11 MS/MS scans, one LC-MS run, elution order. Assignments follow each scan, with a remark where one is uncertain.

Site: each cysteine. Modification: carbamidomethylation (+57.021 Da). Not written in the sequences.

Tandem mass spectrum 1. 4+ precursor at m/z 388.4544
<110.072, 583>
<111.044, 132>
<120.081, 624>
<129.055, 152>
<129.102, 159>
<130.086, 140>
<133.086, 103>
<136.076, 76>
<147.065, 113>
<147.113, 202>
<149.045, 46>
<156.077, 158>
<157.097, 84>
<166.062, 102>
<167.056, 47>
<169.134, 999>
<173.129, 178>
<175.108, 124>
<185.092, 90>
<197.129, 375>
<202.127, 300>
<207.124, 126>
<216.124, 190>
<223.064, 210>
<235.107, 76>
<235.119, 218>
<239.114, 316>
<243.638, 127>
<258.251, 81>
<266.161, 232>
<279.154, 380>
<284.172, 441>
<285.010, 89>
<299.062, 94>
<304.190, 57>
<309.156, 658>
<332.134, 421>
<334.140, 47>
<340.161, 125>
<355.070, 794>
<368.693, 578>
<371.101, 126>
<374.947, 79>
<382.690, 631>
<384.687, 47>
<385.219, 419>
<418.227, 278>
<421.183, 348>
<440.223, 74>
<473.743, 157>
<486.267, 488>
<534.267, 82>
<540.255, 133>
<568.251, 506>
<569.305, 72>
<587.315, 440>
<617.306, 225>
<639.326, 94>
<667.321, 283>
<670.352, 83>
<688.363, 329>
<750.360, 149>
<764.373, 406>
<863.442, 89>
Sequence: PVPHADFVTTTTHK
Probability: 0.99
Marked peaks: immonium H at 110.072, immonium F at 120.081, y1-H2O at 129.102, y1-NH3 at 130.086, y1 at 147.113, a2 at 169.134, b2 at 197.129, internal PH-CO at 207.124, b4²⁺ at 216.124, internal PH at 235.119, internal TH at 239.114, y4²⁺ at 243.638, y2-H2O at 266.161, y2 at 284.172, b6²⁺ at 309.156, internal ADF at 334.140, internal TTH at 340.161, b7²⁺ at 382.690, y3 at 385.219, internal PHAD at 421.183, b9-H2O²⁺ at 473.743, y4 at 486.267, internal PHADF at 568.251, y5-H2O at 569.305, y5 at 587.315, b6 at 617.306, internal PHADFV at 667.321, y6-H2O at 670.352, y6 at 688.363, b7 at 764.373, b8 at 863.442

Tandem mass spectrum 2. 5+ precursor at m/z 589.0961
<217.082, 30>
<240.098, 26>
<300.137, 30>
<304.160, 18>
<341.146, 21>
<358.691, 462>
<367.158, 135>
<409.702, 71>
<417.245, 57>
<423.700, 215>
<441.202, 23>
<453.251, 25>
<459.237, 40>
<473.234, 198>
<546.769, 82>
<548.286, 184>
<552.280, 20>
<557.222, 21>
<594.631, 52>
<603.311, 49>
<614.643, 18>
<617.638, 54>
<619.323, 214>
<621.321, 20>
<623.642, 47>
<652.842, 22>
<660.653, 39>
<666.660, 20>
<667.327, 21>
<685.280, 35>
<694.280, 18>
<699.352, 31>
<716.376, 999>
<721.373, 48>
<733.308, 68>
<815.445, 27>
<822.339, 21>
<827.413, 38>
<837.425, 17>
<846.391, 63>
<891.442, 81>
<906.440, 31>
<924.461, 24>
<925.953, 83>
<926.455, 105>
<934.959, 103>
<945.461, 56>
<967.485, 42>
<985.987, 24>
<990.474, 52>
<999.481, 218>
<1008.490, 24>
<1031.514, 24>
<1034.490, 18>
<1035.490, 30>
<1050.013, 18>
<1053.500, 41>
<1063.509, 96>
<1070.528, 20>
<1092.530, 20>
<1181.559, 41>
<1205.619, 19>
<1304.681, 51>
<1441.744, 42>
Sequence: M[Oxidation]RHYEIVFIVHPDQSEQVPAMIER picked at isotope +1
Probability: 0.99
Marked peaks: internal SE at 217.082, internal PAM at 300.137, y2 at 304.160, internal PDQ at 341.146, y6²⁺ at 358.691, b5²⁺ at 367.158, y3 at 417.245, b6²⁺ at 423.700, b3 at 441.202, b7²⁺ at 473.234, b8²⁺ at 546.769, y4 at 548.286, internal PDQSE at 557.222, b14³⁺ at 594.631, b9²⁺ at 603.311, y5 at 619.323, b15³⁺ at 623.642, b10²⁺ at 652.842, b16³⁺ at 666.660, internal PDQSEQ at 685.280, y6-NH3 at 699.352, y6 at 716.376, b11²⁺ at 721.373, b5 at 733.308, y7 at 815.445, b13²⁺ at 827.413, b6 at 846.391, b14²⁺ at 891.442, b15-H2O²⁺ at 925.953, b15-NH3²⁺ at 926.455, b15²⁺ at 934.959, b7 at 945.461, b16-H2O²⁺ at 990.474, b16²⁺ at 999.481, b17²⁺ at 1063.509, b8 at 1092.530, b9 at 1205.619, b10 at 1304.681, b11 at 1441.744

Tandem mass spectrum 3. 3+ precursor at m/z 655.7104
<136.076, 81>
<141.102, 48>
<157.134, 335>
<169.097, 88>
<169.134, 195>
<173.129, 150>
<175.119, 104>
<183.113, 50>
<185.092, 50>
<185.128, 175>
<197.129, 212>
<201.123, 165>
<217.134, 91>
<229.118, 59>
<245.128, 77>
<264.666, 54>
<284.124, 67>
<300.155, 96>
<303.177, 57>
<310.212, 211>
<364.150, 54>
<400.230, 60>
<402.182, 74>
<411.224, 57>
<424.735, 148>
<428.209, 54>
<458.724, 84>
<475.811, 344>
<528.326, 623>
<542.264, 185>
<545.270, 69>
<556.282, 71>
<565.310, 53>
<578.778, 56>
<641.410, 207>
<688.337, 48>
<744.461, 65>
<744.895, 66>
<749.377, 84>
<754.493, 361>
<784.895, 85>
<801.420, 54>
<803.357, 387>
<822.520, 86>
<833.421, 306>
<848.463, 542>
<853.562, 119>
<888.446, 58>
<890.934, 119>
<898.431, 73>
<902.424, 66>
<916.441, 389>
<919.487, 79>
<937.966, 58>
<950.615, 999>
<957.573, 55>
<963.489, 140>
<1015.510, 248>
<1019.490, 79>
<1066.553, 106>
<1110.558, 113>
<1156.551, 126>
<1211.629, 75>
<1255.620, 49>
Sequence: [Delta:H(2)C(2)]-AGKFDEEIVPVLIPQRK
Probability: 0.45
Marked peaks: internal VP-CO at 169.134, internal VP at 197.129, y4²⁺ at 264.666, internal IVP at 310.212, b7²⁺ at 402.182, b8²⁺ at 458.724, y8²⁺ at 475.811, y4 at 528.326, b5 at 545.270, y5 at 641.410, y6 at 754.493, b7 at 803.357, y7 at 853.562, a8 at 888.446, b8-H2O at 898.431, b8 at 916.441, y8 at 950.615, b9 at 1015.510, b11 at 1211.629

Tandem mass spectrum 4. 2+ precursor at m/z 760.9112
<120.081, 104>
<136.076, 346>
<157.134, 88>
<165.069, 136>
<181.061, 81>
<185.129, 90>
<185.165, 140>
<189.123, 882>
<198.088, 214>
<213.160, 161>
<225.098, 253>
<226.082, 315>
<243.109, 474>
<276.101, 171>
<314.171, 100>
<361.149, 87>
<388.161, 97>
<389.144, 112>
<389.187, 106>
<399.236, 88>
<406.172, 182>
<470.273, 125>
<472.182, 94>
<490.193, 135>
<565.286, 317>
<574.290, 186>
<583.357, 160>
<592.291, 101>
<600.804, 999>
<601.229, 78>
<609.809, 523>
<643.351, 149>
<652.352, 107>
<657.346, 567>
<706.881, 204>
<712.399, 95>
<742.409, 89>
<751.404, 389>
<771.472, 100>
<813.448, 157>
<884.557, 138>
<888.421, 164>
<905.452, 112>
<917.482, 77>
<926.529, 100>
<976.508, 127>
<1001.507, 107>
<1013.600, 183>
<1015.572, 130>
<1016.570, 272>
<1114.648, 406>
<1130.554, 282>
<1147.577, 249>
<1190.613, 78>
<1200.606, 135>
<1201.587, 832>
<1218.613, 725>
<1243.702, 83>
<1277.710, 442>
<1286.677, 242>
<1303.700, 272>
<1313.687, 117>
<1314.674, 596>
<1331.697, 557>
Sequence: QNYTELRIEAIVA picked at isotope +1
Probability: 0.99
Marked peaks: immonium Y at 136.076, internal AI-CO at 157.134, internal AI at 185.129, internal IV-CO at 185.165, y2 at 189.123, internal IV at 213.160, b2-H2O at 225.098, b2-NH3 at 226.082, b2 at 243.109, internal IEA at 314.171, b3-H2O at 388.161, b3-NH3 at 389.144, internal ELR at 399.236, b3 at 406.172, internal RIEA at 470.273, b4-NH3 at 490.193, b9-H2O²⁺ at 565.286, b9²⁺ at 574.290, b10-H2O²⁺ at 600.804, b10²⁺ at 609.809, b11-H2O²⁺ at 657.346, b12-H2O²⁺ at 706.881, precursor-H2O²⁺ at 751.404, y7 at 771.472, y8 at 884.557, b7-NH3 at 888.421, b7 at 905.452, b8-NH3 at 1001.507, y9 at 1013.600, y10 at 1114.648, b9-NH3 at 1130.554, b9 at 1147.577, a10 at 1190.613, b10-H2O at 1200.606, b10-NH3 at 1201.587, b10 at 1218.613, y11 at 1277.710, a11 at 1303.700, b11-H2O at 1313.687, b11-NH3 at 1314.674, b11 at 1331.697

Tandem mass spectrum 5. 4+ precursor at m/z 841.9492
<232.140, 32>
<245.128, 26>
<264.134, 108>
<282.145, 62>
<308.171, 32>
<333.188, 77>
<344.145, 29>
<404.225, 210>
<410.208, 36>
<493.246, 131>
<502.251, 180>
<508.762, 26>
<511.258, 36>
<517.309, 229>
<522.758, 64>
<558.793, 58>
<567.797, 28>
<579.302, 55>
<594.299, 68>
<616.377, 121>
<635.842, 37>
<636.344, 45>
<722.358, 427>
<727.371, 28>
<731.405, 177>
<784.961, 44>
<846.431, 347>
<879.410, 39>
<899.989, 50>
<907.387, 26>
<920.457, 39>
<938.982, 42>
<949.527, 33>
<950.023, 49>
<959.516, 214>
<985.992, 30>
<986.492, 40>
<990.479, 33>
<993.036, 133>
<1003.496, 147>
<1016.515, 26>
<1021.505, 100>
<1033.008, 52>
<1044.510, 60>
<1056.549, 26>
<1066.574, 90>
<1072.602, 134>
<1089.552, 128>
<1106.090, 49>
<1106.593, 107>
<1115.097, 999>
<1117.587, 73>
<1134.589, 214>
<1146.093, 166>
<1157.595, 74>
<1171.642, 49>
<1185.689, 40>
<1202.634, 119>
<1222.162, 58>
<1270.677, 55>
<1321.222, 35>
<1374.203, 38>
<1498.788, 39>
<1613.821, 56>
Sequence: GLHSQAQPTTLPFSVDDRNILLIDDVLATGR picked at isotope +2
Probability: 0.99
Marked peaks: y2 at 232.140, internal PF at 245.128, b3 at 308.171, y3 at 333.188, internal IDD at 344.145, y4 at 404.225, b8²⁺ at 410.208, b10-H2O²⁺ at 502.251, b10²⁺ at 511.258, y5 at 517.309, b11-H2O²⁺ at 558.793, b11²⁺ at 567.797, b6 at 594.299, y6 at 616.377, b7 at 722.358, y7 at 731.405, y14²⁺ at 784.961, y8 at 846.431, y16²⁺ at 899.989, b9 at 920.457, y17²⁺ at 949.527, y17²⁺ iso1 at 950.023, y9 at 959.516, y18²⁺ at 993.036, b10-H2O at 1003.496, b10 at 1021.505, b19²⁺ at 1033.008, y19²⁺ at 1066.574, y10 at 1072.602, b20²⁺ at 1089.552, y20-H2O²⁺ at 1106.090, y20-NH3²⁺ at 1106.593, y20²⁺ at 1115.097, b11 at 1134.589, b21²⁺ at 1146.093, y21²⁺ at 1171.642, y11 at 1185.689, b22²⁺ at 1202.634, y22²⁺ at 1222.162, y24²⁺ at 1321.222, b25²⁺ at 1374.203

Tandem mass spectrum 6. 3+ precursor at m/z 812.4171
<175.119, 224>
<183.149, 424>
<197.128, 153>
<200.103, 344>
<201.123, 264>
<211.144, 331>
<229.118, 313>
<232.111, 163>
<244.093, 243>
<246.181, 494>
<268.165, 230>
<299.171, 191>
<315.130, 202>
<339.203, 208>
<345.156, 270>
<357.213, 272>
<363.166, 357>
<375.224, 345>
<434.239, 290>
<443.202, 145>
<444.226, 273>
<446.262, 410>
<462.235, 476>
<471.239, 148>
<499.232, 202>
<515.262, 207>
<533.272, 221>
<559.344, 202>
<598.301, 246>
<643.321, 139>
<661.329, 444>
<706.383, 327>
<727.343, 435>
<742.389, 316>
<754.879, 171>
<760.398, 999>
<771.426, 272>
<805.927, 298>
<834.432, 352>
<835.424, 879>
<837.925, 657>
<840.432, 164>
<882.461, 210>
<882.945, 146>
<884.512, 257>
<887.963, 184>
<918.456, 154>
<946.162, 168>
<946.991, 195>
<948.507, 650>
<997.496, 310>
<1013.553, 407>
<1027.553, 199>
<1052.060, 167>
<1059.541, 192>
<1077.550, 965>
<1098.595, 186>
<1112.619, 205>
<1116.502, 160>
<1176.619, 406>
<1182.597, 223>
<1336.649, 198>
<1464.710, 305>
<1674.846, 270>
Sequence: SAFGVAQVPLGACVEIEM[Oxidation]IAEVK picked at isotope +1
Probability: 0.99
Marked peaks: internal PL-CO at 183.149, internal VP at 197.128, internal AQ at 200.103, internal VE-CO at 201.123, internal PL at 211.144, internal VE at 229.118, y2 at 246.181, internal PLG at 268.165, internal VAQ at 299.171, internal PLGA at 339.203, b4-H2O at 345.156, y3-H2O at 357.213, b4 at 363.166, y3 at 375.224, a5 at 434.239, b5-H2O at 444.226, y4 at 446.262, b5 at 462.235, internal PLGAC at 499.232, b6-H2O at 515.262, b6 at 533.272, y5 at 559.344, internal PLGACV at 598.301, b7-H2O at 643.321, b7 at 661.329, y6 at 706.383, b8-H2O at 742.389, b8 at 760.398, y7-CH4SO at 771.426, y15-CH4SO²⁺ at 805.927, y7 at 835.424, y15²⁺ at 837.925, b9-NH3 at 840.432, y8-CH4SO at 884.512, y8 at 948.507, y9-CH4SO at 1013.553, b11 at 1027.553, y9-H2O at 1059.541, y9 at 1077.550, b12 at 1098.595, y10-CH4SO at 1112.619, y10 at 1176.619, y11 at 1336.649, y13 at 1464.710, y15 at 1674.846

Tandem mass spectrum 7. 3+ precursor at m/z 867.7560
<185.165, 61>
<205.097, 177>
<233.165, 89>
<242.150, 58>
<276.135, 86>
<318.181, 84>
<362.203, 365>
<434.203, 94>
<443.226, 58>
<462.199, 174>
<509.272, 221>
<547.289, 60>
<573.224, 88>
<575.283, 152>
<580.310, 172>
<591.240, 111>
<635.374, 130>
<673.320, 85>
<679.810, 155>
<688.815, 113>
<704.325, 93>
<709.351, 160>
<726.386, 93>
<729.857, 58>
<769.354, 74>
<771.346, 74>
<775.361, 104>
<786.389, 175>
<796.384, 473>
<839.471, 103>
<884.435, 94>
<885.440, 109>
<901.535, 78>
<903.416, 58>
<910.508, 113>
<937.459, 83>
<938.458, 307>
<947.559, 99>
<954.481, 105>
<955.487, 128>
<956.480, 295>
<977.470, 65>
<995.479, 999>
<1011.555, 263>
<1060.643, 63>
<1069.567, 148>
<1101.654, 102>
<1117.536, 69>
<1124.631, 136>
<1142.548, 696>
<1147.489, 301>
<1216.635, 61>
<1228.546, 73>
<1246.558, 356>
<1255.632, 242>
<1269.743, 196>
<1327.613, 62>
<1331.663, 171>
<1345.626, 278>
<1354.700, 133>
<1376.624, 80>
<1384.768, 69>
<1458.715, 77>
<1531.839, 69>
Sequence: GFEGAIEAGADEVVIFGAASEAFSQK picked at isotope +1
Probability: 0.99
Marked peaks: b2 at 205.097, internal GAI at 242.150, internal FGA at 276.135, internal IFG at 318.181, y3 at 362.203, a5 at 434.203, b5 at 462.199, y4 at 509.272, a6 at 547.289, b6 at 575.283, y5 at 580.310, b7 at 704.325, y6 at 709.351, b8 at 775.361, y7 at 796.384, b10 at 903.416, y9 at 938.458, y10-H2O at 977.470, y10 at 995.479, y11 at 1142.548, b12 at 1147.489, b13-H2O at 1228.546, b13 at 1246.558, y12 at 1255.632, b14-H2O at 1327.613, b14 at 1345.626, y13 at 1354.700, b15 at 1458.715

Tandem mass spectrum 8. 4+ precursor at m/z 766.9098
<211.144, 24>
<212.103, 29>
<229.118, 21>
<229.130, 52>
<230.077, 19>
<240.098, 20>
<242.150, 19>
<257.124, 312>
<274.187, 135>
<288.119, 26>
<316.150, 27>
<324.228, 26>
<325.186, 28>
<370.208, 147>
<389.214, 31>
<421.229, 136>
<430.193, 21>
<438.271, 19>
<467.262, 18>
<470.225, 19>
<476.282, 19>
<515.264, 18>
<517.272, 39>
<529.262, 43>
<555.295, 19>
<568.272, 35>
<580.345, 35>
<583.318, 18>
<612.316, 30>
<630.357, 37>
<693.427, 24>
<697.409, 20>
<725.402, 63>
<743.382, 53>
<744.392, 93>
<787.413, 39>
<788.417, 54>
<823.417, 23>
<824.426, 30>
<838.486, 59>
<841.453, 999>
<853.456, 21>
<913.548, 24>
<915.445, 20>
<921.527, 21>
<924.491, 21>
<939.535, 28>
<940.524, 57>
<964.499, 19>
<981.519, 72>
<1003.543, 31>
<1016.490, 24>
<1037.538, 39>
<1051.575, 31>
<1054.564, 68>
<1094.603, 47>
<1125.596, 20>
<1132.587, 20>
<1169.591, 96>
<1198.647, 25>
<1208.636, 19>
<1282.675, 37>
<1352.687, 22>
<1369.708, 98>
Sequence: NAALPILCAGLLTADTVSLDNVPNLQDVR picked at isotope +1
Probability: 0.99
Marked peaks: internal LP at 211.144, internal PN at 212.103, internal LD at 229.118, a3 at 229.130, internal DN at 230.077, b3-NH3 at 240.098, internal LQ at 242.150, b3 at 257.124, y2 at 274.187, internal TAD at 288.119, internal DTV at 316.150, internal LPI at 324.228, internal PNL at 325.186, b4 at 370.208, y3 at 389.214, y7²⁺ at 421.229, internal SLDN at 430.193, b5 at 467.262, y4 at 517.272, internal PILCA at 555.295, internal PNLQD at 568.272, b6 at 580.345, internal PILCAG at 612.316, y5 at 630.357, b7 at 693.427, y7-NH3 at 824.426, y7 at 841.453, b8 at 853.456, b9 at 924.491, y8 at 940.524, b10-NH3 at 964.499, b10 at 981.519, y9-NH3 at 1037.538, y9 at 1054.564, b11 at 1094.603, y10 at 1169.591, y11 at 1282.675, y12-NH3 at 1352.687, y12 at 1369.708

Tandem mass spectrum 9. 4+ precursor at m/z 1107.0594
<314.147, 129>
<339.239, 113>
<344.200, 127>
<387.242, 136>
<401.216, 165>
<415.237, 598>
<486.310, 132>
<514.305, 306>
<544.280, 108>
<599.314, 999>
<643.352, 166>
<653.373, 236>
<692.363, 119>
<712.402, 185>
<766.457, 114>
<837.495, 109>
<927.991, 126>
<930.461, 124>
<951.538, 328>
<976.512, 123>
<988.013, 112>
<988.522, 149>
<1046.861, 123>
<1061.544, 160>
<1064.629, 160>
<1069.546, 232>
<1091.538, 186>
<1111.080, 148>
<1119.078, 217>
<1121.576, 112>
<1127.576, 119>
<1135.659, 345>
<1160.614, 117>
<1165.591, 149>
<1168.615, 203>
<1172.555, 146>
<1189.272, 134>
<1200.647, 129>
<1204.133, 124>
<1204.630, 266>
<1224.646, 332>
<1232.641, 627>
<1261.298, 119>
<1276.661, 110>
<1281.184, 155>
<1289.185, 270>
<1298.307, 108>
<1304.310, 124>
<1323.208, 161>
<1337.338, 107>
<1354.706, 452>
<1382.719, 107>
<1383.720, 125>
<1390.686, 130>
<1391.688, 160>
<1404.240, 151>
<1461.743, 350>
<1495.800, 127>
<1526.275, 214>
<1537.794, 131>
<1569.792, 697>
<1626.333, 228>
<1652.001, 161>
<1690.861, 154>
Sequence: AVLMVESEANQLSEDVMLGAVVYGHEQM[Oxidation]QIAINAIHELVR picked at isotope +2
Probability: 0.99
Marked peaks: internal ANQ at 314.147, internal VLM at 344.200, a4 at 387.242, b4 at 415.237, a5 at 486.310, b5 at 514.305, b6 at 643.352, y5 at 653.373, y6 at 766.457, y7 at 837.495, b9 at 930.461, y8 at 951.538, y17²⁺ at 988.013, y17²⁺ iso1 at 988.522, y28³⁺ at 1046.861, y9 at 1064.629, y18²⁺ at 1069.546, y19²⁺ at 1119.078, y10 at 1135.659, y20²⁺ at 1168.615, b11 at 1172.555, y22-CH4SO²⁺ at 1200.647, y21²⁺ at 1204.133, y21²⁺ iso1 at 1204.630, y22²⁺ at 1232.641, y23²⁺ at 1289.185, y24²⁺ at 1354.706, y25²⁺ at 1404.240, y26²⁺ at 1461.743, y27²⁺ at 1526.275, y28-CH4SO²⁺ at 1537.794, y28²⁺ at 1569.792, y29²⁺ at 1626.333

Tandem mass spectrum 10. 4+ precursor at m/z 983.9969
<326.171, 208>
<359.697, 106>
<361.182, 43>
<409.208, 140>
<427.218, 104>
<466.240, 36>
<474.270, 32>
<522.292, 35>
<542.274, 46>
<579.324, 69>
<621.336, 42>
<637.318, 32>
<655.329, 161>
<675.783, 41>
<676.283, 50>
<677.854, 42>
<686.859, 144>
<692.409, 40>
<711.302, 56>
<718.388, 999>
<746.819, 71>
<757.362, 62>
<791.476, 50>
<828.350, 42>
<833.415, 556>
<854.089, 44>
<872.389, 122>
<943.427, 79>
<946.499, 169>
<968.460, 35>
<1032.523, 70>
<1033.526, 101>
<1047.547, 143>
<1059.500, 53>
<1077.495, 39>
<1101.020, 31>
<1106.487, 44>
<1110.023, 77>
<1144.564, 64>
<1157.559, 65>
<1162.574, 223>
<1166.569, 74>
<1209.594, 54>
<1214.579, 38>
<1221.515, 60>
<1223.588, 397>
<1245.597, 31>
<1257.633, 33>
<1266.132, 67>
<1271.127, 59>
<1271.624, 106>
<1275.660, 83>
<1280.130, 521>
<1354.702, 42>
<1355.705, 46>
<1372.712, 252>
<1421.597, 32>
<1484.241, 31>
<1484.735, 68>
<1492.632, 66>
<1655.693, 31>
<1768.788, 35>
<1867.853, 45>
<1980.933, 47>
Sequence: LSFGHGSAN[Deamidated]AYDEAAYLVLHTLNLPLDTLDPFLDAR picked at isotope +2
Probability: 0.90
Marked peaks: internal PLD at 326.171, y6²⁺ at 359.697, y3 at 361.182, internal PLDT at 427.218, internal HTLN at 466.240, y4 at 474.270, b5 at 542.274, y5 at 621.336, internal PLDTLD at 655.329, b13²⁺ at 675.783, b13²⁺ iso1 at 676.283, y12-H2O²⁺ at 677.854, y12²⁺ at 686.859, b14²⁺ at 711.302, y6 at 718.388, b15²⁺ at 746.819, b8 at 757.362, b16²⁺ at 828.350, y7 at 833.415, b9 at 872.389, b10 at 943.427, y8 at 946.499, b29³⁺ at 1033.526, y9 at 1047.547, b20²⁺ at 1059.500, b21-H2O²⁺ at 1101.020, b11 at 1106.487, b21²⁺ at 1110.023, y10-H2O at 1144.564, b22-H2O²⁺ at 1157.559, y10 at 1162.574, b22²⁺ at 1166.569, b23-H2O²⁺ at 1214.579, b12 at 1221.515, b23²⁺ at 1223.588, b24-H2O²⁺ at 1271.127, b24-NH3²⁺ at 1271.624, y11 at 1275.660, b24²⁺ at 1280.130, y12-H2O at 1354.702, y12-H2O iso1 at 1355.705, y12 at 1372.712, b14 at 1421.597, b28-H2O²⁺ at 1484.241, b28-H2O²⁺ iso1 at 1484.735, b15 at 1492.632, b16 at 1655.693, b17 at 1768.788, b18 at 1867.853, b19 at 1980.933

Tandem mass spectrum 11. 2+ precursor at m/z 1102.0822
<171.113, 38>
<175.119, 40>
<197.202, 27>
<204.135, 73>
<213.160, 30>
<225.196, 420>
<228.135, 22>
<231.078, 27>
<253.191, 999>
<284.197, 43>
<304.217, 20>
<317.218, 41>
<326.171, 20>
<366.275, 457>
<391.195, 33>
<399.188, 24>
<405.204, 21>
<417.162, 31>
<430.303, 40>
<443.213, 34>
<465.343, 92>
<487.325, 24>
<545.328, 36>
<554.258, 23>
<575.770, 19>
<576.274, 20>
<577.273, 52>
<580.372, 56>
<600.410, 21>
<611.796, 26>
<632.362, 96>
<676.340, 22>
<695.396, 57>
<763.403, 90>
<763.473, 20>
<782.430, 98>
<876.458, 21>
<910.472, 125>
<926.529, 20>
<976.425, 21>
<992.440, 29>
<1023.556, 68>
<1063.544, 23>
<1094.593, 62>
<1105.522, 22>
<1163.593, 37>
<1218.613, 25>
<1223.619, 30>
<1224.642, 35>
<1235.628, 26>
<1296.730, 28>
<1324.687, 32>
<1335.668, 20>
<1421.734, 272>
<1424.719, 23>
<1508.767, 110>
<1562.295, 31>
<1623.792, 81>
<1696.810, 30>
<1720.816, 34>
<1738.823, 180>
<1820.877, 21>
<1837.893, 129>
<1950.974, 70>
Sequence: [Delta:H(2)C(2)]-ILIVDDSPTEALFMSDLLGK
Probability: 0.85
Marked peaks: internal LG at 171.113, y2 at 204.135, internal IV at 213.160, a2 at 225.196, b2 at 253.191, internal LLG at 284.197, y3 at 317.218, b3 at 366.275, internal PTEA at 399.188, internal VDDS at 417.162, y4 at 430.303, internal IVDD at 443.213, b4 at 465.343, y5 at 545.328, b5 at 580.372, y6 at 632.362, b6 at 695.396, y7 at 763.403, b7 at 782.430, y8 at 910.472, y9 at 1023.556, y10 at 1094.593, y12 at 1324.687, y13 at 1421.734, y14 at 1508.767, y15 at 1623.792, y16-H2O at 1720.816, y16 at 1738.823, y17-NH3 at 1820.877, y17 at 1837.893, y18 at 1950.974

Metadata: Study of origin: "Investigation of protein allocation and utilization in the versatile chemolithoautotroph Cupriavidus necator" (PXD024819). The sample was prepared from Cupriavidus necator H16. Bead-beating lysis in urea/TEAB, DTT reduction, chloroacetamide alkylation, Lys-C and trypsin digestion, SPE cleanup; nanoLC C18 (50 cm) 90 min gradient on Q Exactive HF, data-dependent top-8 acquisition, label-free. Enzymatic digestion was performed using trypsin. MS instrument: Q Exactive HF | fragmentation: HCD.